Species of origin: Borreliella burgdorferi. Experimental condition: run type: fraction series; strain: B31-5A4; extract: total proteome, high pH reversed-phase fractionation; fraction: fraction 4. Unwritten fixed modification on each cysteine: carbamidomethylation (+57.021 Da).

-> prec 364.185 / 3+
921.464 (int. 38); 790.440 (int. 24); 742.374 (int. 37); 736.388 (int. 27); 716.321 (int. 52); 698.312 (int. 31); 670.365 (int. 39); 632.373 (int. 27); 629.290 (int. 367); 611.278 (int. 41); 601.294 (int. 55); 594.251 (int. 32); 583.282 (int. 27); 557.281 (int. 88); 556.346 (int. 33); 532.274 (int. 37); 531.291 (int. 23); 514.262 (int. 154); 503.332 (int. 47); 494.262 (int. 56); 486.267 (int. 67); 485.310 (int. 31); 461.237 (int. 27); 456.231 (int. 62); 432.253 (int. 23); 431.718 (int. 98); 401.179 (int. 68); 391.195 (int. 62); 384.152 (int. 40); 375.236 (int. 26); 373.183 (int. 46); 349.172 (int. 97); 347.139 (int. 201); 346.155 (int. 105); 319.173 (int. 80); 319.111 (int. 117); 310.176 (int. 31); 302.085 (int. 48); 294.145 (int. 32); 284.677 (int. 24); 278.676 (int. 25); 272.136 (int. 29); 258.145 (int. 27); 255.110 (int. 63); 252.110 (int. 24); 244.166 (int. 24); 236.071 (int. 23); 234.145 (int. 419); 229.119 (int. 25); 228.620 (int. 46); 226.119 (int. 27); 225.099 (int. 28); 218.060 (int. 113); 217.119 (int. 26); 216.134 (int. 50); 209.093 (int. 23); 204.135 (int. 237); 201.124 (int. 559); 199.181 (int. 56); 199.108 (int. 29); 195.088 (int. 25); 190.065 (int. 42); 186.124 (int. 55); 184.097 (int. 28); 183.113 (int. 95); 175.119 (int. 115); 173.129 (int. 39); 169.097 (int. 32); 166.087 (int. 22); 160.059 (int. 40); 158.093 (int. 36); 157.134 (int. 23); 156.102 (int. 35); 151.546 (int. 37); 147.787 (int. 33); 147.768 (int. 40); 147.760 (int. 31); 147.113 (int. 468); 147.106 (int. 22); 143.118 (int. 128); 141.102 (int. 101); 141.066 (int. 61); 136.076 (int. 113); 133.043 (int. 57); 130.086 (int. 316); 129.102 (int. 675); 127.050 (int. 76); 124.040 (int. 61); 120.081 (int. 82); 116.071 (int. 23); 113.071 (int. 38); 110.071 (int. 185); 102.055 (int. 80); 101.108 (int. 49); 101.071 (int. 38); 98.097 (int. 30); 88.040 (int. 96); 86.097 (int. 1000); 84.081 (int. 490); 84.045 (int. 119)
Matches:
1) DLDRELN[Deamidated]SK, 0.99
Modified residues: deamidation on N7 | Formula: C44H75N13O19 | Calculated monoisotopic mass: 1089.5302 Da | Share of listed intensity explained: 56% | Backbone bonds with an ion: 5 of 8
Matched peaks:
147.113  y1+
234.145  y2+
349.172  y3+
431.718  y7++
229.119  b2+
629.290  b5+
742.374  b6+
129.102  y1-H2O+
130.086  y1-NH3+
216.134  y2-H2O+
217.119  y2-NH3+
166.087  y3-H2O++
611.278  b5-H2O+
88.040  a1+
201.124  a2+
601.294  a5+
401.179  int DRE
514.262  int LDRE
84.045  imm E-H2O
84.081  imm K-NH3
86.097  imm L/I
101.108  imm K
102.055  imm E